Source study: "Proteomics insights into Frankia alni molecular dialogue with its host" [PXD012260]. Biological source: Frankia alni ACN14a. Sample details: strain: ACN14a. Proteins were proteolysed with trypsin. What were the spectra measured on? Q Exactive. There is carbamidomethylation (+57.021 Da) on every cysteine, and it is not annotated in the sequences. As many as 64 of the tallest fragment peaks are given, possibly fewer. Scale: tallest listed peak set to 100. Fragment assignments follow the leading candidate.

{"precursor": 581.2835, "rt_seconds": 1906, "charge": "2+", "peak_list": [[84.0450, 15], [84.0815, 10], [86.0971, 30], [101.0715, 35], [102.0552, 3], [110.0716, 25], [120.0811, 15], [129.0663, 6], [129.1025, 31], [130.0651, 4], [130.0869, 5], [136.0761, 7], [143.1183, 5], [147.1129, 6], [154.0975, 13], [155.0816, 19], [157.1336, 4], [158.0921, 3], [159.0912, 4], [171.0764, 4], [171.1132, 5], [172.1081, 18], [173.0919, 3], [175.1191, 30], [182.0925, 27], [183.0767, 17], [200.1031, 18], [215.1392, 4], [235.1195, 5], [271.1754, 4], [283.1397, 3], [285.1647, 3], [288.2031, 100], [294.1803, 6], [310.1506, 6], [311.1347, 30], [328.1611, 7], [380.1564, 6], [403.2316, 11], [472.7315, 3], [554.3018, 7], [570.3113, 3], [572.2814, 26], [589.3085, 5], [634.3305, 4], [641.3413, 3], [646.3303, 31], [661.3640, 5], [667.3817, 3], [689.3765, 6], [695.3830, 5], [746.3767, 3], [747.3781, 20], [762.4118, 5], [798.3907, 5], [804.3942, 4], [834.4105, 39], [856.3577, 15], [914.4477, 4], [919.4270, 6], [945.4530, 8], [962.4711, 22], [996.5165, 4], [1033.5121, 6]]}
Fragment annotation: 288.20: y2 | 834.41: y7 | 101.07: a1 | 646.33: y5 | 175.12: y1 | 311.13: b3-NH3 | 86.10: imm. L/I | 182.09: b2-H2O | 572.28: p-H2O++ | 962.47: y8 | 747.38: y6 | 200.10: b2 | 172.11: a2 | 183.08: b2-NH3 | 856.36: b8-H2O | 84.05: imm. Q-NH3 | 403.23: y3 | 328.16: b3 | 310.15: b3-H2O | 1033.51: y9 | 589.31: y4 | 271.18: y2-NH3 | 159.09: imm. W | 472.73: y8-H2O++ | 158.09: y1-NH3
Potential peptides:
  QAQSTGWDIR - 0.99
Chemical formula: C49H76N16O17; Calculated mass: 1160.5574 Da; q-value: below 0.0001; Protein: Flavoprotein domain-containing protein (FRAAL5517, Q0REG0); Position in protein: 28-37; Organism: Frankia alni; Observed mass: 1160.552 Da; Residues whose order the peaks leave open: none